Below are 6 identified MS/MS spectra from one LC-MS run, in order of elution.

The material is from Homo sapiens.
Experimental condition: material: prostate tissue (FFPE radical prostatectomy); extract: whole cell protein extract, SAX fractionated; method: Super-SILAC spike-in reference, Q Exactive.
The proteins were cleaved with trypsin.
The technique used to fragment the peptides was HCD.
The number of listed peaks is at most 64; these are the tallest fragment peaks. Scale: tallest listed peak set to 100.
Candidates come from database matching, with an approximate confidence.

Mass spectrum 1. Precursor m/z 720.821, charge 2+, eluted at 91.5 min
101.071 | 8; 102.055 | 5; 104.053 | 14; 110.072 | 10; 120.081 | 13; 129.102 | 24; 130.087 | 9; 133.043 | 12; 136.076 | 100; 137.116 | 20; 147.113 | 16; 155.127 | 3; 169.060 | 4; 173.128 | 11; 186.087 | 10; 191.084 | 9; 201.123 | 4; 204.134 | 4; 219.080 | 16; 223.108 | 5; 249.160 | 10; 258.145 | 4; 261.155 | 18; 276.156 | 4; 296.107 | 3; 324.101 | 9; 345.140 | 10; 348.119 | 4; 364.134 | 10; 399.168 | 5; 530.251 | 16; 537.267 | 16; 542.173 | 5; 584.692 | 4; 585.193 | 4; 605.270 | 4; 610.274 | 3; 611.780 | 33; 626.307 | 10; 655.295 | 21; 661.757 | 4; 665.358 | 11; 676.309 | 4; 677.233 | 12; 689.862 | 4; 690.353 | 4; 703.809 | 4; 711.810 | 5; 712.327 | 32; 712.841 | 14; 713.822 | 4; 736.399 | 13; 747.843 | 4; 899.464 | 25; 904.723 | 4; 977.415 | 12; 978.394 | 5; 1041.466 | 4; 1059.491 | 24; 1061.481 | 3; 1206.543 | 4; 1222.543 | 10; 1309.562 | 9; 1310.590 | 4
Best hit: MSYC[Carbamidomethyl]YAKFEGGK
Confidence: 0.99
Alternatives: none
Explained peaks: imm E at 102.055, imm M at 104.053, imm F at 120.081, y1-H2O+ at 129.102, y1-NH3+ at 130.087, imm C(cam) at 133.043, imm Y at 136.076, y1+ at 147.113, a2+ at 191.084, y2+ at 204.134, b2+ at 219.080, y3+ at 261.155, internal YC[Carbamidomethyl]-CO at 296.107, internal YC[Carbamidomethyl] at 324.101, b3-H2O+ at 364.134, y9++ at 530.251, y5+ at 537.267, b4+ at 542.173, y10++ at 611.780, y11++ at 655.295, y6+ at 665.358, p-H2O++ at 711.810, y7+ at 736.399, y8+ at 899.464, y9+ at 1059.491, y10+ at 1222.543

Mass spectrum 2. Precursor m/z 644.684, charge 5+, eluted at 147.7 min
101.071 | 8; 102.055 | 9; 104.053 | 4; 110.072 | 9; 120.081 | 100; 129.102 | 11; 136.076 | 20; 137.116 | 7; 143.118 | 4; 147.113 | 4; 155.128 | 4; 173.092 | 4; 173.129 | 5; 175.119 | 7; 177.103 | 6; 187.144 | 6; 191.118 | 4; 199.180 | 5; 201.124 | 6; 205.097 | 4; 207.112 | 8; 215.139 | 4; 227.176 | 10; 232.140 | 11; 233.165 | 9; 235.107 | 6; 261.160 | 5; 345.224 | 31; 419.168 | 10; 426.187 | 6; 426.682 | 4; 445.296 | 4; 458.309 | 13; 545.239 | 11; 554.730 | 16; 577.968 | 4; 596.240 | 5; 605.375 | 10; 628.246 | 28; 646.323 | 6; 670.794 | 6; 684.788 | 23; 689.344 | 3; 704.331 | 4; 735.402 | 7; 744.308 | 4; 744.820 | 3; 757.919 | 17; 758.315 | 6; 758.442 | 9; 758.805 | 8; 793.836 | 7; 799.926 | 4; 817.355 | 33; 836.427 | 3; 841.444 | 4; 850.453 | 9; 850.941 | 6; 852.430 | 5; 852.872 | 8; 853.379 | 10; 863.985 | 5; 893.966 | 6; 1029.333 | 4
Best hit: KYC[Carbamidomethyl]EHDFQM[Oxidation]LFAPC[Carbamidomethyl]C[Carbamidomethyl]HQC[Carbamidomethyl]GEFIIGR
Confidence: 0.90
Alternatives: none
Explained peaks: imm Q at 101.071, imm E at 102.055, imm M at 104.053, imm H at 110.072, imm F at 120.081, imm Y at 136.076, y1+ at 175.119, internal II-CO at 199.180, internal II at 227.176, y2+ at 232.140, internal LF-CO at 233.165, internal LF at 261.160, y3+ at 345.224, b9+++ at 419.168, y4+ at 458.309, y13+++ at 545.239, b8++ at 554.730, y5+ at 605.375, b9++ at 628.246, b10++ at 684.788, b12++ at 793.836, y13++ at 817.355, y14++ at 852.872, y14++ 13C at 853.379

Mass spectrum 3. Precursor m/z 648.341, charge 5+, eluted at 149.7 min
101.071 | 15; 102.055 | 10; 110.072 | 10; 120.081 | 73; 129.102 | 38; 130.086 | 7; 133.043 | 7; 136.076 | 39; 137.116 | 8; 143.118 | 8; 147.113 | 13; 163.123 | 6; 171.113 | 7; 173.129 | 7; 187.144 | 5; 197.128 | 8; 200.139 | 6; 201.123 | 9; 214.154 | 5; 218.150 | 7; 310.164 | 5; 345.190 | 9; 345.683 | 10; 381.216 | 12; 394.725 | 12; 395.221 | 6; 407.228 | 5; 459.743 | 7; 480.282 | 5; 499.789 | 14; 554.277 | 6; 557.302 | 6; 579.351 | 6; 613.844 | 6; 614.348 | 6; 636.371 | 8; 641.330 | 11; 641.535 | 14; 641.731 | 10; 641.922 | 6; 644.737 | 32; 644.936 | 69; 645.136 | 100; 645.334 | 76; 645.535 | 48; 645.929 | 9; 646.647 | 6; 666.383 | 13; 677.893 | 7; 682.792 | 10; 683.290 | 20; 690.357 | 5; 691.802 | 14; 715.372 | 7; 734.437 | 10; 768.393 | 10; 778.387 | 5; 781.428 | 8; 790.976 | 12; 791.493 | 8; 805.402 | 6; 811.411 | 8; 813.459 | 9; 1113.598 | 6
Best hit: QLKEHAVEGDC[Carbamidomethyl]DFQLLKLDGKFSVVYAK
Confidence: 0.99
Alternatives: none
Explained peaks: a1+ at 101.071, imm E at 102.055, imm H at 110.072, imm F at 120.081, y1-H2O+ at 129.102, y1-NH3+ at 130.086, imm C(cam) at 133.043, imm Y at 136.076, internal AV-CO at 143.118, y1+ at 147.113, internal AV at 171.113, y2-H2O+ at 200.139, y2-NH3+ at 201.123, a2+ at 214.154, y2+ at 218.150, b5-NH3++ at 310.164, b6-H2O++ at 345.190, b6-NH3++ at 345.683, y3+ at 381.216, b7-H2O++ at 394.725, b7-NH3++ at 395.221, y7++ at 407.228, b8-NH3++ at 459.743, y4+ at 480.282, y9++ at 499.789, b10++ at 554.277, y10++ at 557.302, y5+ at 579.351, y11++ at 613.844, y11++ 13C at 614.348, p-H2O^5 at 644.737, p-NH3^5 at 644.936, p-NH3^5 13C at 645.136, p-NH3^5 13C2 at 645.334, p-NH3^5 13C3 at 645.535, y6+ at 666.383, y12++ at 677.893, b12-NH3++ at 683.290, b6-NH3+ at 690.357, b12++ at 691.802, y13++ at 734.437, y20+++ at 768.393, y14++ at 790.976, y21+++ at 811.411, y7+ at 813.459, y10+ at 1113.598

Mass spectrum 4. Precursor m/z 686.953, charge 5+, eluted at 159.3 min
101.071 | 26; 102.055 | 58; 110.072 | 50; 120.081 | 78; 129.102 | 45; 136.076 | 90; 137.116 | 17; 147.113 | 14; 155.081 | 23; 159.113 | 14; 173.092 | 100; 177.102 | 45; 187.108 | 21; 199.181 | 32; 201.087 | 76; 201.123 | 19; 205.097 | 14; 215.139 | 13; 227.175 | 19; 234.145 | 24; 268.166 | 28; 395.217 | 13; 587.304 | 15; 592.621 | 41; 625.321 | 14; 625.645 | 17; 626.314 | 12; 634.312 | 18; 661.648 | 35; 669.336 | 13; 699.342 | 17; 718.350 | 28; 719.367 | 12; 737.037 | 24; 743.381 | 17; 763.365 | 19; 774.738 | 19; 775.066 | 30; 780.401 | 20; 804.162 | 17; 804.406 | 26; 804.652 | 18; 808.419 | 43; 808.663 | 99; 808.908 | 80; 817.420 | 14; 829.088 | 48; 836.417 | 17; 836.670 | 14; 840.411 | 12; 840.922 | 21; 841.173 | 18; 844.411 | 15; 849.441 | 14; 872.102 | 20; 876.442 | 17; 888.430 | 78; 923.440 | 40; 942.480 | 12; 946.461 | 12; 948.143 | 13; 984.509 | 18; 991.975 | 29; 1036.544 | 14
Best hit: AENFKQVEYLLIHGTADDNVHFQQSAQISK
Confidence: 0.90
Alternatives: none
Explained peaks: imm Q at 101.071, imm E at 102.055, imm H at 110.072, imm F at 120.081, y1-H2O+ at 129.102, imm Y at 136.076, y1+ at 147.113, a2+ at 173.092, internal LL-CO at 199.181, b2+ at 201.087, internal IS at 201.123, internal LL at 227.175, y2+ at 234.145, y10++ at 587.304, y18+++ at 661.648, y19+++ at 699.342, b6+ at 718.350, y20+++ at 737.037, y21+++ at 774.738, y21+++ 13C at 775.066, b7+ at 817.420, y22+++ at 829.088, y15++ at 844.411, y23+++ at 872.102, y17++ at 923.440, b8+ at 946.461, y18++ at 991.975, y9+ at 1036.544

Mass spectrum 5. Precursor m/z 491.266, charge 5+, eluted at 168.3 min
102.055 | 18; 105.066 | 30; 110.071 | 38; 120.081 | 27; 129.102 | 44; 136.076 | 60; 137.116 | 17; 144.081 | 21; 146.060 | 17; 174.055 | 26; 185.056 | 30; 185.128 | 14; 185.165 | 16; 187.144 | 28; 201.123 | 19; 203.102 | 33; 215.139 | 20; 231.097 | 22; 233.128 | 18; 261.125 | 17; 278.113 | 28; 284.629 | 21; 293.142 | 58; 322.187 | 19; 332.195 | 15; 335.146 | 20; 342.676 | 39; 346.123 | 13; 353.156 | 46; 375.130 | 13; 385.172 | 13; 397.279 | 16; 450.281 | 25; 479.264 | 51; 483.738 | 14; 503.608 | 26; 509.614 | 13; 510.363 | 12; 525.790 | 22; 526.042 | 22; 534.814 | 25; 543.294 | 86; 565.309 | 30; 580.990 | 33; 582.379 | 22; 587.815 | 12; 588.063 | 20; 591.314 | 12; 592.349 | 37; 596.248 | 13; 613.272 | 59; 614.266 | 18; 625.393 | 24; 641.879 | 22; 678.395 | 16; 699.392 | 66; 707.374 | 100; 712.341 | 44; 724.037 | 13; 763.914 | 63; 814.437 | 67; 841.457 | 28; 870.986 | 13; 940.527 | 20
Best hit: SQHPYVLTEDTLKVYLN[Deamidated]KFR
Confidence: 0.99
Alternatives: none
Explained peaks: imm E at 102.055, imm H at 110.071, imm F at 120.081, imm Y at 136.076, internal LT-CO at 187.144, internal TE-CO at 203.102, internal LT at 215.139, internal TE at 231.097, internal PY-CO at 233.128, internal PY at 261.125, y2+ at 322.187, b3-H2O+ at 335.146, internal TED at 346.123, b3+ at 353.156, y3+ at 450.281, y12+++ at 509.614, y8++ at 534.814, y13+++ at 543.294, y4+ at 565.309, y14+++ at 580.990, b5-NH3+ at 596.248, b5+ at 613.272, y10++ at 641.879, y5+ at 678.395, y11++ at 699.392, b6+ at 712.341, y12++ at 763.914, y13++ at 814.437, y6+ at 841.457, y14++ at 870.986, y7+ at 940.527

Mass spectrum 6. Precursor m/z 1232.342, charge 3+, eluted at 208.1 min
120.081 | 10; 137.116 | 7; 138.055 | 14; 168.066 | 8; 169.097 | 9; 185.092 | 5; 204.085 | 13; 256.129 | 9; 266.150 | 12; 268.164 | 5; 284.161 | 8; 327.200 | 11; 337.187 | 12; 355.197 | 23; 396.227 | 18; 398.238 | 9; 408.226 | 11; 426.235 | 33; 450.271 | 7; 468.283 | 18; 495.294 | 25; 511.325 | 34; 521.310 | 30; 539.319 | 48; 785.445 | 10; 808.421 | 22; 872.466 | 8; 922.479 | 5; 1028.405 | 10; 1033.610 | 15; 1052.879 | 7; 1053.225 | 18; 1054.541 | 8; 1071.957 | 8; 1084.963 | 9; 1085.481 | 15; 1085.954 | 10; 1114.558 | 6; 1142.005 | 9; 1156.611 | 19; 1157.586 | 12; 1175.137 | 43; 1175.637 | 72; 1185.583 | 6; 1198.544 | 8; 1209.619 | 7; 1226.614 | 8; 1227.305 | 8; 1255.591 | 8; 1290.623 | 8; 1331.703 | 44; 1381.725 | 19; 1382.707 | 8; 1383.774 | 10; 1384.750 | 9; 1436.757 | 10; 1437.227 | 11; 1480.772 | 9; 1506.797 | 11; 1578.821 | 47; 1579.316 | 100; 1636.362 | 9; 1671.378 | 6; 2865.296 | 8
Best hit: APSVALPVAQVPTDPGHFSVLLDVKHFSPEEIAVK
Confidence: 0.90
Alternatives: none
Explained peaks: imm F at 120.081, b2+ at 169.097, b3+ at 256.129, internal PSV-H2O at 266.150, internal PVA at 268.164, internal PSV at 284.161, b4-H2O+ at 337.187, b4+ at 355.197, internal PVAQ at 396.227, a5+ at 398.238, b5-H2O+ at 408.226, b5+ at 426.235, internal PSVAL at 468.283, internal PVAQV at 495.294, a6+ at 511.325, b6-H2O+ at 521.310, b6+ at 539.319, y7+ at 785.445, y8+ at 872.466, b11+ at 1033.610, y10+ at 1156.611, y21++ at 1175.137, y21++ 13C at 1175.637, y24++ at 1331.703, y12+ at 1383.774, y26-NH3++ at 1436.757, y27++ at 1480.772, y29++ at 1578.821, y29++ 13C at 1579.316